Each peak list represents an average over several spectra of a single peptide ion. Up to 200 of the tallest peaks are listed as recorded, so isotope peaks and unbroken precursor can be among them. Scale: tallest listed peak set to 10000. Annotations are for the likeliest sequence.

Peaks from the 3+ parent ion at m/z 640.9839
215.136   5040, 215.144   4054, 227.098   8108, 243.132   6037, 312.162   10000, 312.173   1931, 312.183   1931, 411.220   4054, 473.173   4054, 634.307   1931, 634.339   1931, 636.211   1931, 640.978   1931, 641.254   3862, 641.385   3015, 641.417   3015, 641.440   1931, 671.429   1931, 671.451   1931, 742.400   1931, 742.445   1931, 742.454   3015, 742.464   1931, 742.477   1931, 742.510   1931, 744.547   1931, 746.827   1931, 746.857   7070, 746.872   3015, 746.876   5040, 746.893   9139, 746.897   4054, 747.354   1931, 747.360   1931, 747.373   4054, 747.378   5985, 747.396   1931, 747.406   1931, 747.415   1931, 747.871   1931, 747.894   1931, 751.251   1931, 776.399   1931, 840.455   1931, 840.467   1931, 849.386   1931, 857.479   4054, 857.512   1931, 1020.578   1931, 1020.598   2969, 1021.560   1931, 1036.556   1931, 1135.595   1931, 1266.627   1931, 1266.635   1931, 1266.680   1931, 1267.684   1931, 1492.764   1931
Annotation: 312.16 -> b3-H2O+ | 746.86 -> y13++ | 243.13 -> b2+ | 215.14 -> a2+ | 411.22 -> b4-H2O+ | 473.17 -> int PEMD | 857.48 -> y8+ | 742.45 -> y7+ | 671.43 -> y6+ | 840.46 -> y8-NH3+ | 1020.58 -> y9+ | 1135.60 -> y10+ | 1266.63 -> y11+ | 1492.76 -> y13+
Top hit: LESVPEMDYDALASKPR
Match probability: 99%
Close rivals: none
Monoisotopic mass: 1919.9299 Da

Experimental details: Species: Zea mays. The fragments were produced by CID.